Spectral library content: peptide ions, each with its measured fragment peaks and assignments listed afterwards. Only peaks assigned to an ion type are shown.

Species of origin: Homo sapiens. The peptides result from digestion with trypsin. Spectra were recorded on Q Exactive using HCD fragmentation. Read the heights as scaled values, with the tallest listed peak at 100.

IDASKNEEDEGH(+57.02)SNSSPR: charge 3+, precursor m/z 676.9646
* mz 175.119, int 39, ann y1
* mz 201.123, int 34, ann a2
* mz 229.118, int 83, ann b2
* mz 255.144, int 10, ann y2-NH3
* mz 272.171, int 23, ann y2
* mz 300.154, int 11, ann b3
* mz 421.197, int 27, ann y7++
* mz 449.709, int 29, ann y8++
* mz 505.225, int 21, ann y9-H2O++
* mz 514.228, int 23, ann y9++
* mz 560.274, int 27, ann y5
* mz 600.930, int 21, ann y16+++
* mz 636.254, int 20, ann y11++
* mz 639.271, int 26, ann y17+++
* mz 639.605, int 42, ann y17+++ isotope
* mz 647.309, int 100, ann y6
* mz 670.962, int 11, ann precursor-H2O+++
* mz 691.782, int 10, ann b12++
* mz 700.786, int 23, ann y12++
* mz 749.300, int 23, ann y13-NH3++
* mz 757.807, int 83, ann y13++
* mz 821.855, int 24, ann y14++
* mz 841.397, int 12, ann y7
* mz 898.418, int 11, ann y8
* mz 900.883, int 12, ann y16++
* mz 1142.475, int 10, ann y10
ID confidence: strong, 90%